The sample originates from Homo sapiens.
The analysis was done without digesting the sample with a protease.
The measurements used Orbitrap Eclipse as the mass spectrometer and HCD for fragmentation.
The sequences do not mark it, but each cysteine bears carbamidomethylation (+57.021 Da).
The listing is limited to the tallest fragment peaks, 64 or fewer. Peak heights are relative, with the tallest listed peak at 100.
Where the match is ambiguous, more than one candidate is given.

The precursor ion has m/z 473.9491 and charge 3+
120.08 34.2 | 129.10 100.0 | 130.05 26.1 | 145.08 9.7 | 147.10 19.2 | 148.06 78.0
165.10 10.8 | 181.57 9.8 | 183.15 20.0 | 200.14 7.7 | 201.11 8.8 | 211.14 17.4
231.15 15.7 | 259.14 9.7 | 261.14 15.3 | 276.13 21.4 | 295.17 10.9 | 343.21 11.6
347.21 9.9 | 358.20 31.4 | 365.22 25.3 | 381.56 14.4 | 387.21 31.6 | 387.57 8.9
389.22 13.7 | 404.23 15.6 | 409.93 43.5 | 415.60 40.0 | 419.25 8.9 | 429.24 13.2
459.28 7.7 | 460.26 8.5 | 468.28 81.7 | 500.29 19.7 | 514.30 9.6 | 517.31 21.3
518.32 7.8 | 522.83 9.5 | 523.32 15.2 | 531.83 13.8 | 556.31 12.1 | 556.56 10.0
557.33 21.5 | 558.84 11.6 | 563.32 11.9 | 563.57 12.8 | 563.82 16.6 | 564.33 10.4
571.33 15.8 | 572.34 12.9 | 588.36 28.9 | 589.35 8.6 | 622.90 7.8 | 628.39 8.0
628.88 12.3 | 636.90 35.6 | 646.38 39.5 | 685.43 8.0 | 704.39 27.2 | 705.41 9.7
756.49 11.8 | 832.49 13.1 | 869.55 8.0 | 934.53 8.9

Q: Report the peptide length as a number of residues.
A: 12 residues long.

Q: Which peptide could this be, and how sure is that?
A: KFQLAKFKAPLE
ID confidence: 0.99

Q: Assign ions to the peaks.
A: 120.08 imm F, 130.05 y1-H2O, 148.06 y1, 183.15 internal-PL-CO, 200.14 internal-AK, 211.14 internal-PL, 259.14 b2-NH3, 261.14 y2, 276.13 internal-FQ, 347.21 internal-AKF, 358.20 y3, 389.22 internal-FQL, 404.23 b3, 429.24 y4, 468.28 prec-NH3 3+, 500.29 b4-NH3, 517.31 b4, 522.83 b9-H2O 2+, 523.32 b9-NH3 2+, 531.83 b9 2+, 557.33 y5, 564.33 y10-NH3 2+, 571.33 b5-NH3, 588.36 b5, 628.39 b11-NH3 2+, 636.90 b11 2+, 646.38 y11 2+, 704.39 y6, 832.49 y7

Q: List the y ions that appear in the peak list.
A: y1, y2, y3, y4, y5, y6, y7 and y11.

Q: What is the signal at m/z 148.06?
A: m/z 148.06 is y1: the last residue (E), charge 1+.

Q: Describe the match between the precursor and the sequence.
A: Calculation gives m/z 473.9501, hence an error of -2.2 ppm.

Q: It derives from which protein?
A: Secretoglobin family 1D member 1 (SCGB1D1, O95968), residues 43 to 54.